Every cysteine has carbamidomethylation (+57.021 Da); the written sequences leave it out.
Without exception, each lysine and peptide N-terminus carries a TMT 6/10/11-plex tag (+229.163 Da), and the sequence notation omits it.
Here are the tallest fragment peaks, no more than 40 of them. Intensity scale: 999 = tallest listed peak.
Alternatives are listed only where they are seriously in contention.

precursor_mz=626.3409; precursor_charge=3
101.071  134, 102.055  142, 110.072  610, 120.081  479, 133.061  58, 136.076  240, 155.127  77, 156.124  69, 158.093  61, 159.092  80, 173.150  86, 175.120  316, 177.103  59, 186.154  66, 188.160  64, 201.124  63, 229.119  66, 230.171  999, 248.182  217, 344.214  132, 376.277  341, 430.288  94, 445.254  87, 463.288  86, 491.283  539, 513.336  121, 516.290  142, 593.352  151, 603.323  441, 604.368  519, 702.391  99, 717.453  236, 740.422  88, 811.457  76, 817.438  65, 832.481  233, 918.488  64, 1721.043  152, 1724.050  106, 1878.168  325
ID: NFILDQTNVSAAAQR
Probability: 99%
Modified residues: only the fixed ones | Calculated monoisotopic mass: 1876.0006 Da | Explained intensity: 58% | Bonds covered: 10 of 14 | Organism: Homo sapiens | Neutral mass: 1876.001 Da
Matched peaks: 230.171 (tag ion), 491.283 (b2), 604.368 (b3), 120.081 (Imm-F), 603.323 (y6), 175.120 (y1), 717.453 (b4), 832.481 (b5), 516.290 (y5), 101.071 (Imm-Q), 344.214 (b1), 702.391 (y7), 445.254 (y4), 463.288 (a2), 229.119 (internal LD), 201.124 (internal LD-28), 158.093 (y1-17)

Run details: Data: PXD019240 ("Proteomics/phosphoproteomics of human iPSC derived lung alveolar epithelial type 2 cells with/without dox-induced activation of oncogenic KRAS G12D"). Sample: Homo sapiens. Experimental condition: strain: iPSC line with NKX2-1 GFP and SFTPC tdTomato reporters; material: iPSC-derived alveolar epithelial type 2 cells; genotype: doxycycline-inducible KRAS G12D in AAVS1; extract: whole proteome; tmt mix: doxycycline vs vehicle. For digestion, trypsin was used. The spectra were recorded on Q Exactive HF-X. Note that fragments of known charge are reported as if singly charged.